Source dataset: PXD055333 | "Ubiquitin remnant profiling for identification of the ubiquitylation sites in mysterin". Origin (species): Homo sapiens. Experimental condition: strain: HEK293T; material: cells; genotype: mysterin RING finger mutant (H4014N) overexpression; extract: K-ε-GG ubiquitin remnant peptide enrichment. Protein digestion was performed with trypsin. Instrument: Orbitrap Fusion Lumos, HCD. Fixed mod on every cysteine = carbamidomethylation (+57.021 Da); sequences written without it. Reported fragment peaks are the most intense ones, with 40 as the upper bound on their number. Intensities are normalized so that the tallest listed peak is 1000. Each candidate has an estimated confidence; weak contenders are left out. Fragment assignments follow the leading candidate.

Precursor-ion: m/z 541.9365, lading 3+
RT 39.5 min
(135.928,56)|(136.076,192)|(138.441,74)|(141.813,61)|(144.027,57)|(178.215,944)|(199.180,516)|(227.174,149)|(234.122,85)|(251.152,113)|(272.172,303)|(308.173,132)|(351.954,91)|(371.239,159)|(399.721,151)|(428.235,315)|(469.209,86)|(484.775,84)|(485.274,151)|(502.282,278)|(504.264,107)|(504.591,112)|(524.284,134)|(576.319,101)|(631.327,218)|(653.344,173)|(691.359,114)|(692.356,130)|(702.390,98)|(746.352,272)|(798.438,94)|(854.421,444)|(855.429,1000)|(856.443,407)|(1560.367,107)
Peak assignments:
272.172  y(2)
371.239  y(3)
502.282  y(4)
631.327  y(5)
746.352  y(6)
308.173  b(3)
Assignment: LGHAEQK(gg)DEMVPR, confident
Mods: a diglycine remnant of ubiquitin on K7; Molecular formula: C67H110N22O23S; Mass error: +2.6 ppm; Matched intensity: 18%; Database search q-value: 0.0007; Source protein: Protein RCC2 (RCC2, Q9P258); Residues: 362-374; Protein's organism: Homo sapiens; Neutral mass: 1622.788 Da; Order not fixed by the main ion series: L1-H3, A4-K7, P12-R13